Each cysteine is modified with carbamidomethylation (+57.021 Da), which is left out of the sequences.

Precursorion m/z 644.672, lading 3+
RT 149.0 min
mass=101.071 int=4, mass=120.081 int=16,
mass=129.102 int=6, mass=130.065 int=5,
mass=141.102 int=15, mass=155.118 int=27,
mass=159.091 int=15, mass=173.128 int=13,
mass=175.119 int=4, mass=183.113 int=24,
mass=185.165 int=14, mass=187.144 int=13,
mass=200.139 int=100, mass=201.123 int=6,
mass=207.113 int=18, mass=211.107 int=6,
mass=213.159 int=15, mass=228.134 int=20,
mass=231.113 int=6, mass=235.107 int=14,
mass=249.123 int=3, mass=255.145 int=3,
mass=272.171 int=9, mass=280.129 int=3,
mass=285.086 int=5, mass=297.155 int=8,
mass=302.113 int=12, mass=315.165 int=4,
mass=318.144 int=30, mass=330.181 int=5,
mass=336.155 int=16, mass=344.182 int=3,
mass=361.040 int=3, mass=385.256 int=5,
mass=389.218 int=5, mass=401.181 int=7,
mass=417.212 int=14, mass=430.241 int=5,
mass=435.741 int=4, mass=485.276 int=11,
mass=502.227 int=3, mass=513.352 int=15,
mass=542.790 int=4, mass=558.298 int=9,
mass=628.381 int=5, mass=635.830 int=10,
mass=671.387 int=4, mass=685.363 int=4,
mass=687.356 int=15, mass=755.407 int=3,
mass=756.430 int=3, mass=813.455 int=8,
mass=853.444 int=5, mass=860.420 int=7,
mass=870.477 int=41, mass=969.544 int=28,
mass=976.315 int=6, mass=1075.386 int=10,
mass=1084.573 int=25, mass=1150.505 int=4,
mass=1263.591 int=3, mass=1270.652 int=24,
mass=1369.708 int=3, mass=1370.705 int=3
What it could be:
- NISFTVWDVGGQDKIRP 99%
Mods: none
Formula: C87H134N24O26
Monoisotopic mass: 1930.9901 Da
Labelled peaks:
  200.139 a2
  870.477 y8
  318.144 int. SFT-H2O
  969.544 y9
  1084.573 y10
  1270.652 y11
  183.113 int. IS-H2O
  228.134 b2
  207.113 int. SF-CO
  120.081 imm(F)
  336.155 int. SFT
  513.352 y4
  159.091 imm(W)
  235.107 int. SF
  173.128 int. IS-CO
  302.113 int. WD
  485.276 y9 2+
  635.830 y11 2+
  272.171 y2
  813.455 y7
  297.155 b3-H2O
  401.181 int. VWD
  211.107 b2-NH3
  231.113 int. FT-H2O
  201.123 int. IS
  628.381 y5
  385.256 y3
  853.444 y8-NH3
  315.165 b3
  685.363 y12 2+
  435.741 y8 2+
  542.790 y10 2+
  101.071 imm(Q)
  756.430 y6
  502.227 int. TVWD
  249.123 int. FT
  1370.705 y12 isotope
  1369.708 y12
  255.145 y2-NH3

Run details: Organism of origin: Homo sapiens. Conditions of this sample: material: peripheral blood mononuclear cells; treatment: inflammatory stimulation plus dexamethasone; extract: cytoplasmic proteins. How were the ions fragmented? By HCD.